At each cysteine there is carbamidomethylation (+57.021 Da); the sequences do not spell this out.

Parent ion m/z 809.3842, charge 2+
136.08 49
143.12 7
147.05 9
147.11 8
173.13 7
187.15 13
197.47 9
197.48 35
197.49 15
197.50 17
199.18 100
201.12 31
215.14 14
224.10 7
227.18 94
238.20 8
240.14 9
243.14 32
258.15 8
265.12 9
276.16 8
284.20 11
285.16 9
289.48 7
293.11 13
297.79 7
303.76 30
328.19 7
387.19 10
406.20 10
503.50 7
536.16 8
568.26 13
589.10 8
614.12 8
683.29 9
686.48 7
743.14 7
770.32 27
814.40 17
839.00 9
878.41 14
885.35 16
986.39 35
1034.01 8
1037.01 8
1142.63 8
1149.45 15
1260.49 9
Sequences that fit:
1. LLLEYTDSN(deam)YEEK - confident, 99%
Modified residues: deamidation on N9
Formula: C72H108N14O28
Calculated mass: 1616.7457 Da
Precursor mass error: +5.0 ppm
Share of listed intensity explained: 58%
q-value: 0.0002
Order taken from the database: L3-E4, Y10-E11
Matched peaks: 136.08 immonium Y, 147.11 y1, 199.18 a2, 215.14 int(LE-CO), 227.18 b2, 243.14 int(LE), 258.15 y2-H2O, 265.12 int(YT), 276.16 y2, 293.11 int(EY), 387.19 y3-H2O, 406.20 int(LEY), 568.26 y4, 683.29 y5, 770.32 y6, 885.35 y7, 986.39 y8, 1149.45 y9, 1260.49 y10-H2O

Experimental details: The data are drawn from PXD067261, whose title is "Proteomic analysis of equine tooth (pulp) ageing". Biological source: Equus caballus. Sample details: material: dental pulp of cheek tooth; extract: guanidine hydrochloride extract. The peptides come from proteins digested with trypsin. Data were collected on Q Exactive HF.